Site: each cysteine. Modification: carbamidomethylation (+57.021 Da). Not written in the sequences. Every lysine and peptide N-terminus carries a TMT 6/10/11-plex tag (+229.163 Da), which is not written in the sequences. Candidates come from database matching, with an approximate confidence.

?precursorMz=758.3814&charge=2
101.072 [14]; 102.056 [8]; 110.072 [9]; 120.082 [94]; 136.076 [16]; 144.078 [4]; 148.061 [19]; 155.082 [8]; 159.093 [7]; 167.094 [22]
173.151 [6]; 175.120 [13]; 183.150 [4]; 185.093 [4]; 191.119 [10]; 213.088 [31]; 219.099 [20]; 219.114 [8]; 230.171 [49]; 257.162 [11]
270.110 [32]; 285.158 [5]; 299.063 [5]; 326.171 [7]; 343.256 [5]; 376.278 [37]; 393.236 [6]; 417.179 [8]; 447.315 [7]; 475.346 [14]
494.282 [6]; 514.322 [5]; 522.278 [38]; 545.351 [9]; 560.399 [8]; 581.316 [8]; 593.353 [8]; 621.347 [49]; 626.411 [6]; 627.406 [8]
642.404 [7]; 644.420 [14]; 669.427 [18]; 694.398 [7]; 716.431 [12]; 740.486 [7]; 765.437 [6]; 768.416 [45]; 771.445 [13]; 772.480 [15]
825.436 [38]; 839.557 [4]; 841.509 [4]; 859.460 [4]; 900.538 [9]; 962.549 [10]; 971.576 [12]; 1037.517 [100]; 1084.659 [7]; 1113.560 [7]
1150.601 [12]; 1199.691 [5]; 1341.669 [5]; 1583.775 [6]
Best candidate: YEVFGPDLFAE
ID confidence: 99%
PTMs: only the fixed ones; Theoretical neutral mass: 1514.7496 Da; Precursor mass error: -0.9 ppm; Bonds covered: 9 of 10; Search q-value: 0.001; From protein: Flavohemoprotein (hmp, P39662); Species: Cupriavidus necator; Measured neutral mass: 1514.748 Da; Termini: one end was not made by the enzyme
Annotation: 102.056 immonium E, 120.082 immonium F, 136.076 immonium Y, 148.061 y1, 155.082 GP internal, 185.093 PD-CO internal, 191.119 FA-CO internal, 213.088 PD internal, 219.099 y2, 219.114 FA internal, 230.171 intact tag, 270.110 GPD internal, 326.171 PDL internal, 393.236 b1, 417.179 FGPD internal, 494.282 a2, 522.278 b2, 593.353 a3, 621.347 b3, 768.416 b4, 825.436 b5, 1037.517 b7, 1150.601 b8

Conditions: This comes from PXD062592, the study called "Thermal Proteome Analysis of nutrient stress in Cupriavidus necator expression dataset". Sampled organism(s): Cupriavidus necator H16. The sample: strain: H16; material: cells. Protease: trypsin. Mass spectrometer: Q Exactive. The peak lists were processed by MaxQuant, which moves fragments of known charge to their 1+ m/z.